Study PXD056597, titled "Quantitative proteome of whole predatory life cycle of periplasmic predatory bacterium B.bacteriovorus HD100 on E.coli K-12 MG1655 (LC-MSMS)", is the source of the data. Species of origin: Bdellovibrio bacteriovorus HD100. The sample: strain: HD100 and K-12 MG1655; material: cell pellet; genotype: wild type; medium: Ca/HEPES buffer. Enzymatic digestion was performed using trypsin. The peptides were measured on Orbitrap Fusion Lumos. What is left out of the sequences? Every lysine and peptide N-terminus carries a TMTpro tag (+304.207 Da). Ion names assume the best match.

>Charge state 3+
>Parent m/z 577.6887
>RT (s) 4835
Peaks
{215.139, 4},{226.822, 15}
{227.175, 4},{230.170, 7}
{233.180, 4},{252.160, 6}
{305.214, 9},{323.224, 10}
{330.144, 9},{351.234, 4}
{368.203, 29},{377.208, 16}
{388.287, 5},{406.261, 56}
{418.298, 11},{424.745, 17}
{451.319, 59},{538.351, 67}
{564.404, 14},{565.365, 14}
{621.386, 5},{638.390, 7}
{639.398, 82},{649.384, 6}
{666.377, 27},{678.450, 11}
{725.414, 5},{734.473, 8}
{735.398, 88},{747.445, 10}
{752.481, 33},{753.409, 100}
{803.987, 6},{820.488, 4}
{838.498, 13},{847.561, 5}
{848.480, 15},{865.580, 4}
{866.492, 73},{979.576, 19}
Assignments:
451.319: y1
538.351: y2
639.398: y3
752.481: y4
406.261: b1
666.377: b3
753.409: b4
866.492: b5
979.576: b6
621.386: y3-H2O
734.473: y4-H2O
847.561: y5-H2O
735.398: b4-H2O
848.480: b5-H2O
725.414: a4
838.498: a5
215.139: internal LT
227.175: internal IL
305.214: tag ion
Likeliest peptide: TPYSILLTSK
How sure: firm
Next best: nothing close
Mods: only the fixed ones | Calculated monoisotopic mass: 1730.0475 Da | Backbone bonds with an ion: 8 of 9 | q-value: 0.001 | Protein: Cyclic nucleotide-binding domain-containing protein (Bd3374, Q6MI06) | Residues: 234-243 | Precursor neutral mass: 1730.044 Da | Residues whose order the peaks leave open: P2-Y3